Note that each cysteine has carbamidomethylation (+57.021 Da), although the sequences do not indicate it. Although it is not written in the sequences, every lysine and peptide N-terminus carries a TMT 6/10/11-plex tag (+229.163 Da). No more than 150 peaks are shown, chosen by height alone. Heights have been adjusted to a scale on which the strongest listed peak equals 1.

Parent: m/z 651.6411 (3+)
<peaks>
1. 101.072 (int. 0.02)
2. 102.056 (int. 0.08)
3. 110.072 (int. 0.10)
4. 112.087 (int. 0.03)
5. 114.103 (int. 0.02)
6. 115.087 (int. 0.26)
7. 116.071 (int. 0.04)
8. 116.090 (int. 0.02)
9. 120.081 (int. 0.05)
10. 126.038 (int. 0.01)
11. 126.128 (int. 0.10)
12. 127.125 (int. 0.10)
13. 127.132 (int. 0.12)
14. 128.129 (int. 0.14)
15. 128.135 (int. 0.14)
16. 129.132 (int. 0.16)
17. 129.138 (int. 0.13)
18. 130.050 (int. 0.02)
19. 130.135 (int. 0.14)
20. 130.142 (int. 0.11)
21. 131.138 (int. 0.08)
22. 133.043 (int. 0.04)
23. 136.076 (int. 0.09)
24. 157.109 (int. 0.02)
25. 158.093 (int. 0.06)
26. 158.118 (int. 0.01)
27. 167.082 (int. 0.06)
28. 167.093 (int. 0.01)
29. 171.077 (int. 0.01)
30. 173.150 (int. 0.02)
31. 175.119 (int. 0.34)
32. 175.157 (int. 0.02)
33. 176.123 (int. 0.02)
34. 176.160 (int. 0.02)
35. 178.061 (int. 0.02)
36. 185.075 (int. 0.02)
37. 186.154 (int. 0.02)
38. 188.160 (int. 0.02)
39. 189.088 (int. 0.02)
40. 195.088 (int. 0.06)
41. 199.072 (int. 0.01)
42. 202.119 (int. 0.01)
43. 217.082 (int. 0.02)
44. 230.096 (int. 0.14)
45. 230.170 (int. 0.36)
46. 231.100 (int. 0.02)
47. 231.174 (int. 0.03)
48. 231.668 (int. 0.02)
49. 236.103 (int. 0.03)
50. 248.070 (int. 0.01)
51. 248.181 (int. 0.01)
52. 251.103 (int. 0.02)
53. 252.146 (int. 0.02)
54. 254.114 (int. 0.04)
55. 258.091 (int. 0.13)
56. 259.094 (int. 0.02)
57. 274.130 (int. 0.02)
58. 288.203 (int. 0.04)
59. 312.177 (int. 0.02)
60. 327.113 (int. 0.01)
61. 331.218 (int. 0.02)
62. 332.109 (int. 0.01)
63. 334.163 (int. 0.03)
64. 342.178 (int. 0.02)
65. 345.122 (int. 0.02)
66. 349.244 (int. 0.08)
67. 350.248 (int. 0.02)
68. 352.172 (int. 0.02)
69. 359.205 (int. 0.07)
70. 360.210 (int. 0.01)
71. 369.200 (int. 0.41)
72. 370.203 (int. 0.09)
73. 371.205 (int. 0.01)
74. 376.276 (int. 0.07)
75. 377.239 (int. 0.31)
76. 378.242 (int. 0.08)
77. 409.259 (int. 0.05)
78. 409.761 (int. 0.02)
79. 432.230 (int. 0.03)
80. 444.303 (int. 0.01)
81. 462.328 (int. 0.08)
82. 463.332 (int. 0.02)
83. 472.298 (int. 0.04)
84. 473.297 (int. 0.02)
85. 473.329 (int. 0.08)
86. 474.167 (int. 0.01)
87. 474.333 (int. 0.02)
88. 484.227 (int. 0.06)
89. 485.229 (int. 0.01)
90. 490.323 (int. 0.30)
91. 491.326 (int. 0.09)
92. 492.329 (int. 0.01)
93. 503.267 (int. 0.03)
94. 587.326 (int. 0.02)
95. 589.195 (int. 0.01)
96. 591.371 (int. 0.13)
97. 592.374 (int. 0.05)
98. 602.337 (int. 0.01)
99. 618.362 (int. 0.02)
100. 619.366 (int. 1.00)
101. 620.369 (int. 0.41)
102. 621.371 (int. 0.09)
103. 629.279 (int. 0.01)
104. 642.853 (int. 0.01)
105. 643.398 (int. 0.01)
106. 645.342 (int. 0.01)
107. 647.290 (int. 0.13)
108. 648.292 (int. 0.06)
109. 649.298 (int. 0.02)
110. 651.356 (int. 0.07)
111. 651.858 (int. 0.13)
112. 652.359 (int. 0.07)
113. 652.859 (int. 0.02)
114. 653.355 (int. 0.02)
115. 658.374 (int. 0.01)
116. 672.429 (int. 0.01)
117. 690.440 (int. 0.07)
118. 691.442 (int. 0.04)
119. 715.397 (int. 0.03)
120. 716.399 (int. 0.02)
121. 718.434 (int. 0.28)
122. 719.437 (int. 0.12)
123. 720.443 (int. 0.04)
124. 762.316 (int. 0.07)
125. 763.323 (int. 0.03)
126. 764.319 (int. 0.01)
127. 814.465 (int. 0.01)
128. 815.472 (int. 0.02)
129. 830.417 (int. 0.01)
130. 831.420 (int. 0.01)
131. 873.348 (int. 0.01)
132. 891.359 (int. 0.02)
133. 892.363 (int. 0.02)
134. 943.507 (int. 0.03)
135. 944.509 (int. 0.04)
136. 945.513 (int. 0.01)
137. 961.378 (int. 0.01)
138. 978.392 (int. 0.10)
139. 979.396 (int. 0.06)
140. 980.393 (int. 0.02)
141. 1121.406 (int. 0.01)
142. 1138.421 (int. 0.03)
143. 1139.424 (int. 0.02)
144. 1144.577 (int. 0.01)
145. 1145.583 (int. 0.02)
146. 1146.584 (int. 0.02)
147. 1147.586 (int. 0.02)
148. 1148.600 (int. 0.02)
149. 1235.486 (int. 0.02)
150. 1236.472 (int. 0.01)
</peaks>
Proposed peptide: FIEVPCSEDYDGHR [99%]
Modifications: only the fixed ones
Molecular formula: C82[13C]4H126N21[15N]O28S
Mass error: +4.0 ppm
Matched intensity: 78%
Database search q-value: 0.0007
Protein's organism: Mus musculus
Observed mass: 1951.901 Da
Order not shown by the fragments: none
Matched peaks:
| m/z | ion |
|---|---|
| 175.119 | y1 |
| 312.177 | y2 |
| 369.200 | y3 |
| 484.227 | y4 |
| 647.290 | y5 |
| 762.316 | y6 |
| 891.359 | y7 |
| 978.392 | y8 |
| 1138.421 | y9 |
| 1235.486 | y10 |
| 377.239 | b1 |
| 490.323 | b2 |
| 619.366 | b3 |
| 718.434 | b4 |
| 157.109 | y1-H2O |
| 158.093 | y1-NH3 |
| 352.172 | y3-NH3 |
| 629.279 | y5-H2O |
| 873.348 | y7-H2O |
| 1121.406 | y9-NH3 |
| 349.244 | a1 |
| 462.328 | a2 |
| 591.371 | a3 |
| 690.440 | a4 |
| 167.093 | int(GH-CO) |
| 189.088 | int(SE-CO) |
| 195.088 | int(GH) |
| 199.072 | int(SE-H2O) |
| 217.082 | int(SE) |
| 230.096 | int(PC-CO) |
| 248.070 | int(CS) |
| 258.091 | int(PC) |
| 327.113 | int(PCS-H2O) |
| 332.109 | int(SED) |
| 345.122 | int(PCS) |
| 474.167 | int(PCSE) |
| 589.195 | int(PCSED) |
| 102.056 | E immonium |
| 110.072 | H immonium |
| 112.087 | R-NH3 immonium |
| 120.081 | F immonium |
| 133.043 | C(cam) immonium |
| 136.076 | Y immonium |
| 230.170 | cleaved tag |
| 126.128 | reporter ion |
| 127.125 | reporter ion |
| 127.132 | reporter ion |
| 128.129 | reporter ion |
| 128.135 | reporter ion |
| 129.132 | reporter ion |
| 129.138 | reporter ion |
| 130.135 | reporter ion |
| 130.142 | reporter ion |
| 131.138 | reporter ion |
| 176.123 | y1 M+1 |
| 231.100 | int(PC-CO) M+1 |
| 231.174 | cleaved tag M+1 |
| 259.094 | int(PC) M+1 |
| 350.248 | a1 M+1 |
| 370.203 | y3 M+1 |
| 371.205 | y3 M+2 |
| 378.242 | b1 M+1 |
| 463.332 | a2 M+1 |
| 485.229 | y4 M+1 |
| 491.326 | b2 M+1 |
| 492.329 | b2 M+2 |
| 592.374 | a3 M+1 |
| 620.369 | b3 M+1 |
| 621.371 | b3 M+2 |
| 648.292 | y5 M+1 |
| 649.298 | y5 M+2 |
| 691.442 | a4 M+1 |
| 719.437 | b4 M+1 |
| 720.443 | b4 M+2 |
| 763.323 | y6 M+1 |
| 892.363 | y7 M+1 |
| 979.396 | y8 M+1 |
| 980.393 | y8 M+2 |
| 1139.424 | y9 M+1 |
Looks chimeric with: EIWGVEPSR (2+), giving y3 359.205, b2 472.298, b3 658.374, b4 715.397, b5 814.465, y7 830.417, b6 943.507

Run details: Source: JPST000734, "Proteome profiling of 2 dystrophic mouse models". The origin of the sample is Mus musculus. Sample conditions: strain: C57BL/6 background; material: tibialis anterior muscle; health: mixed: healthy and Duchenne muscular dystrophy models; time: 16 weeks of age; multiplexed genotypes: wild type, mdx, mdx52 (3 mice each); fraction: IEF fraction 35. The peptides come from proteins digested with trypsin. MS instrument: Q Exactive | fragmentation: HCD.